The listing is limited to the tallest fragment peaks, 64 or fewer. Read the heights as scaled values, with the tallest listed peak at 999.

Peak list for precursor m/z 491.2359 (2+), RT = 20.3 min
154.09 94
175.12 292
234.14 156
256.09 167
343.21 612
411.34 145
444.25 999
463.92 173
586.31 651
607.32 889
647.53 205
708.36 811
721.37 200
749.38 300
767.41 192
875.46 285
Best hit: GSETYTPAR (99%)
PTMs: none
Formula: C41H64N12O16
Monoisotopic mass: 980.4563 Da
Explained intensity: 61%
Observed mass: 980.457 Da
Residues the ladder does not order: G1-E3, P7-A8
Marked peaks:
m/z 444.25: y4
m/z 607.32: y5
m/z 708.36: y6
m/z 343.21: y3
m/z 175.12: y1
m/z 256.09: b3-H2O

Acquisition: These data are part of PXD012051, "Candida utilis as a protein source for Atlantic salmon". This sample is of Salmo salar origin. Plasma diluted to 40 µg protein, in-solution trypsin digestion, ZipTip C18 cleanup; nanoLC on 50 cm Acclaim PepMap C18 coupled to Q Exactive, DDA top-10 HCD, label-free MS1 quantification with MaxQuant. Sample conditions: material: blood plasma. Enzymatic digestion was performed using trypsin. Which instrument? Q Exactive.